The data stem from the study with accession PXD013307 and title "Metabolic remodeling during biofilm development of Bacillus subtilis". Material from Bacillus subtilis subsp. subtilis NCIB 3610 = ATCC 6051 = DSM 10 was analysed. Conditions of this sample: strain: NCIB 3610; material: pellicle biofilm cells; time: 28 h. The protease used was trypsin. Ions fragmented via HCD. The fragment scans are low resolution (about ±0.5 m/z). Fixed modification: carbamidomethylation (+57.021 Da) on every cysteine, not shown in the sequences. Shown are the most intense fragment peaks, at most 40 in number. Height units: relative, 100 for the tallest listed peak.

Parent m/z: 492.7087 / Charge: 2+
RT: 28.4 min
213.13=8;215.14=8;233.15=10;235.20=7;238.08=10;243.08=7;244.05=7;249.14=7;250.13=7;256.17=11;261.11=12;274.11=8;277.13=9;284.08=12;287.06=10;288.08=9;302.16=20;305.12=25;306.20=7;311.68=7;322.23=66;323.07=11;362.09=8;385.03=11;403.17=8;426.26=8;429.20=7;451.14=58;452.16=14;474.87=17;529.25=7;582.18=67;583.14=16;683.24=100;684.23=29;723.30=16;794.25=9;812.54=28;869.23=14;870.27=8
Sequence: DGETMEFR 99%
Mods: none
Elemental formula: C40H61N11O16S
Mass error: +1.0 ppm
Intensity explained: 70%
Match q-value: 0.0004
Source protein: Oligopeptide transport ATP-binding protein OppF (oppF, P24137)
Residues: 279-286
What each peak is:
a3: 274.11
b3-H2O: 284.08
b3: 302.16
y2-NH3: 305.12
y2: 322.23
b4-H2O: 385.03
b4: 403.17
y3: 451.14
y3 13C: 452.16
y4: 582.18
y4 13C: 583.14
y5: 683.24
y5 13C: 684.23
y6-H2O: 794.25
y6: 812.54
y7: 869.23
y7 13C: 870.27